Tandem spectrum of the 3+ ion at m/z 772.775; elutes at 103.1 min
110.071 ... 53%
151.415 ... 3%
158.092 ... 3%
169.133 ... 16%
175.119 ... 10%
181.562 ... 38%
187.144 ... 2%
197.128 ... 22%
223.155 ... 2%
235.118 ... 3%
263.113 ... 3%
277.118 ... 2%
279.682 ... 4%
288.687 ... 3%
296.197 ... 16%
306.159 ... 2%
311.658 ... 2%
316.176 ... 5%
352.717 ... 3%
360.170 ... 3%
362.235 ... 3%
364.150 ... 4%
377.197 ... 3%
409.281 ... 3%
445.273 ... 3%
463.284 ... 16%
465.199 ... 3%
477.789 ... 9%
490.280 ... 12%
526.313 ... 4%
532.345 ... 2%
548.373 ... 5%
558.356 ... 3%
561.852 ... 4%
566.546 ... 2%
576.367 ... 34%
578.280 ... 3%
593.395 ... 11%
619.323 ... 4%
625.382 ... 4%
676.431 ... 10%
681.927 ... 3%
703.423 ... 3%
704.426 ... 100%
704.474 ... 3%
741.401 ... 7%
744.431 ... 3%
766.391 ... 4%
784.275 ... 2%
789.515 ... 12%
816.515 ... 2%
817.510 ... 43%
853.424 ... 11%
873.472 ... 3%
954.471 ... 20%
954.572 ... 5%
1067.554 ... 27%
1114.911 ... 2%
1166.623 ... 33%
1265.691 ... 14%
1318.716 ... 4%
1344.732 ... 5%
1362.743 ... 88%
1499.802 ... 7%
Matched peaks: 175.119 y1, 306.159 y2, 377.197 y3, 490.280 y4, 619.323 y5, 766.391 y6, 853.424 y7, 954.471 y8, 1067.554 y9, 1166.623 y10, 1265.691 y11, 1362.743 y12, 1499.802 y13, 362.235 b1, 463.284 b2, 576.367 b3, 704.426 b4, 817.510 b5, 954.572 b6, 477.789 b6²⁺, 526.313 b7²⁺, 625.382 b9²⁺, 681.927 b10²⁺, 158.092 y1-NH3, 360.170 y3-NH3, 1344.732 y12-H2O, 741.401 y13-H2O²⁺, 445.273 b2-H2O, 558.356 b3-H2O, 548.373 a3, 676.431 a4, 789.515 a5, 169.133 PV-CO internal, 197.128 PV internal, 235.118 HP internal, 277.118 FE internal, 296.197 PVV internal, 364.150 SFE internal, 409.281 PVVI internal, 465.199 TSFE internal, 110.071 imm(H)
Plausible peptides:
1. [TMTpro]-GTLQIHPVVITSFEIAMR | very strong
PTMs: a TMTpro tag on the N-terminus
Formula: C99[13C]7H175N25[15N]2O28S
Calculated mass: 2315.2996 Da
Cleavages seen: 17 of 17
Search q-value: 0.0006
From protein: Lymphoid-specific helicase (HELLS, Q9NRZ9)
Taxon: Homo sapiens

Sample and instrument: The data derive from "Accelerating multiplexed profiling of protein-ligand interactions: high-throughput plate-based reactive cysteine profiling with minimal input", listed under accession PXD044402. The sample derives from Homo sapiens. Recorded for this sample: strain: HEK293T; material: cell lysate; extract: DBIA-labelled cysteine peptides, streptavidin enrichment. The protease here was trypsin. Data were collected with HCD fragmentation on Orbitrap Eclipse.